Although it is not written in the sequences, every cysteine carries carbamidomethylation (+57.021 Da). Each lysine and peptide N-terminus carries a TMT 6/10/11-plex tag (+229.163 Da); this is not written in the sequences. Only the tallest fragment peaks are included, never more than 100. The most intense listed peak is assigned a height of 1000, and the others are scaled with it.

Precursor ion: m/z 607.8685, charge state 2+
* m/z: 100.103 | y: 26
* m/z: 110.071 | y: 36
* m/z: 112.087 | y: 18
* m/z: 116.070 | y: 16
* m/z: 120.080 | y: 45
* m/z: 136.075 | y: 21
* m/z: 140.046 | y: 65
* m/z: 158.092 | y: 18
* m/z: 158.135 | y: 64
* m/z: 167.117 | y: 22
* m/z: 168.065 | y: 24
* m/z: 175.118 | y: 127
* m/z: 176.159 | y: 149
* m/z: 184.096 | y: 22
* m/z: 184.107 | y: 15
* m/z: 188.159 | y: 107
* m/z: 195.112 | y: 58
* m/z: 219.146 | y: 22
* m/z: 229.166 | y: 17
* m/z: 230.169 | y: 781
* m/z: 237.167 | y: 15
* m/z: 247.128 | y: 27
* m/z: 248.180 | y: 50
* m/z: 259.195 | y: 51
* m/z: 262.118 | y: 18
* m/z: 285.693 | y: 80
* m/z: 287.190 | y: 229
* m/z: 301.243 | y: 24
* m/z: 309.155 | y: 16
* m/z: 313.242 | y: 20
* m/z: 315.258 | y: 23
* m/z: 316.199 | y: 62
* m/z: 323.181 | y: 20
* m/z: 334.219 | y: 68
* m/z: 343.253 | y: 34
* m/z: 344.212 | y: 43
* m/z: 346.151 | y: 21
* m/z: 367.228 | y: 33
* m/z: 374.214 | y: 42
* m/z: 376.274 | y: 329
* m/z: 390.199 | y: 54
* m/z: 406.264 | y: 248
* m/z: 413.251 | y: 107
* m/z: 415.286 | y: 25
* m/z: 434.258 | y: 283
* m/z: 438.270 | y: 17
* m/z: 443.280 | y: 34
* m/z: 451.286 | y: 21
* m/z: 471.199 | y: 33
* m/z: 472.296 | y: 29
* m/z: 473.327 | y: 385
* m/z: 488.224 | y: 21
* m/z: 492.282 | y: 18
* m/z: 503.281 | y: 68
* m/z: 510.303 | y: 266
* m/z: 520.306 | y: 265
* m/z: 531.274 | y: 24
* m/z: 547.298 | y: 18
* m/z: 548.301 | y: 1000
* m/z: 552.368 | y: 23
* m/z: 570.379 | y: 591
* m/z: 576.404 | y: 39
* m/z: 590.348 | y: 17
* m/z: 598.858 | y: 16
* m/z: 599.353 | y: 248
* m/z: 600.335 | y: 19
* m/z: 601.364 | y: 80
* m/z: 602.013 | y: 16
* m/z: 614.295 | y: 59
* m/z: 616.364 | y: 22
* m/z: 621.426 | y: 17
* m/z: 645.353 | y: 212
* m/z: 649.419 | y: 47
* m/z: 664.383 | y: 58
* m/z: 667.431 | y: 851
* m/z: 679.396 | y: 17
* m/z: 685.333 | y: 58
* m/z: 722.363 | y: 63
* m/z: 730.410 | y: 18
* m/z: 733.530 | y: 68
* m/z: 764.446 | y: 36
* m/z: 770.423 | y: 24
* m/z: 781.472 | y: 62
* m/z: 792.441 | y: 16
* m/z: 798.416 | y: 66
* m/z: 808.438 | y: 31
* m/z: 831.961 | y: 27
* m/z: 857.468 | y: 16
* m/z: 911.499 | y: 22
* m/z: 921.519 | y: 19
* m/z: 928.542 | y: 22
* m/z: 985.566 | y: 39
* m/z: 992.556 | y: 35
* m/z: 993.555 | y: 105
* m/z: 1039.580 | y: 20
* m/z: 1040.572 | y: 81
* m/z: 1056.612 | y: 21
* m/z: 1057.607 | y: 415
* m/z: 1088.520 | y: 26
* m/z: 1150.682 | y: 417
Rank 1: GFNPPPK [0.99]
Modified residues: only the fixed ones; Intensity explained: 60%; Backbone bonds with an ion: 6 of 6; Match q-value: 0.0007; Residues whose order the peaks leave open: none
Peak identities: y1 +K = 376.274, y2 +P = 473.327, y3 +P = 570.379, y4 +P = 667.431, y4++ = 334.219, y5 +N = 781.472, y6 +F = 928.542, b1 +G = 287.190, b2 +F = 434.258, b3 +N = 548.301, b4 +P = 645.353, y3-H2O = 552.368, y4-H2O = 649.419, y5-NH3 = 764.446, b3-NH3 = 531.274, a1 = 259.195, a2 = 406.264, a3 = 520.306, precursor-H2O++ = 598.858, precursor-NH3++ = 599.353, internal PP-CO = 167.117, internal PP = 195.112, internal FN = 262.118, internal NPP = 309.155, F immonium = 120.080, cleaved tag = 230.169

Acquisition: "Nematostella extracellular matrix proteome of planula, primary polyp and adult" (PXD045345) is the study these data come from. The sample originates from Nematostella vectensis. Sample details: material: decellularized mesoglea (extracellular matrix). Digestion of the proteins employed trypsin. Measurements were performed with Q Exactive as the instrument.